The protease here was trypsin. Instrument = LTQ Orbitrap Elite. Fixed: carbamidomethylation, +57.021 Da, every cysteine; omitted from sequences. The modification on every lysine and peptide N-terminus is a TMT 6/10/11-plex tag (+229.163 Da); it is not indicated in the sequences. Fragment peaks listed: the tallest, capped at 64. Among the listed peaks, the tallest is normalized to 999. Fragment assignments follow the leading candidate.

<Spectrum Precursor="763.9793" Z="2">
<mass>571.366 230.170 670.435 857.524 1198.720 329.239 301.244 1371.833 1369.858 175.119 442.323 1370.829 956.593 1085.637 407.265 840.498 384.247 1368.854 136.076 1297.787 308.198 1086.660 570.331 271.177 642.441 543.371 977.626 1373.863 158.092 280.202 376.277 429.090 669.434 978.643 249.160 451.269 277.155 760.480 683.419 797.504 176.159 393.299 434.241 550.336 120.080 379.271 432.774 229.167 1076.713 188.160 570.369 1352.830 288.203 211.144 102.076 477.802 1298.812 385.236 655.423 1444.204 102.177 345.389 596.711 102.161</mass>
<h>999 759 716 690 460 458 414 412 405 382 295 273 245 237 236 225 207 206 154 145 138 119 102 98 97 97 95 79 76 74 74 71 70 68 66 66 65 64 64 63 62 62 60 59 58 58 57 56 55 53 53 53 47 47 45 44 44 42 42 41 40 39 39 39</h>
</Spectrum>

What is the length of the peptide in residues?
Peptide length = 11 residues.

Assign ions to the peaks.
175.119,y1 +R
288.203,y2 +L
451.269,y3 +Y
550.336,y4 +V
857.524,y7 +PPI
956.593,y8 +V
1085.637,y9 +E
1198.720,y10 +L
329.239,b1 +V
442.323,b2 +L
571.366,b3 +E
670.435,b4 +V
977.626,b7 +PPI
1352.830,b10 +VYL
158.092,y1-17
271.177,y2-17
434.241,y3-17
840.498,y7-17
301.244,a1
543.371,a3
642.441,a4
211.144,int PI
249.160,int YL-28
277.155,int YL
308.198,int PPI
407.265,int VPPI
570.331,int PPIVY
136.076,imm(Y)
230.170,intact tag

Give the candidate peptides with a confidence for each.
VLEVPPIVYLR (very strong)

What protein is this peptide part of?
Cytosolic acyl coenzyme A thioester hydrolase (Acot7, Q64559), residues 174 to 184.

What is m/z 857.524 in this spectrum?
m/z 857.524 is assigned as y7, that is, the last 7 residues (PPIVYLR), charge 1+.

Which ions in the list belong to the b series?
b1, b2, b3, b4, b7 and b10.

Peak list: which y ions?
y1, y2, y3, y4, y7, y8, y9 and y10.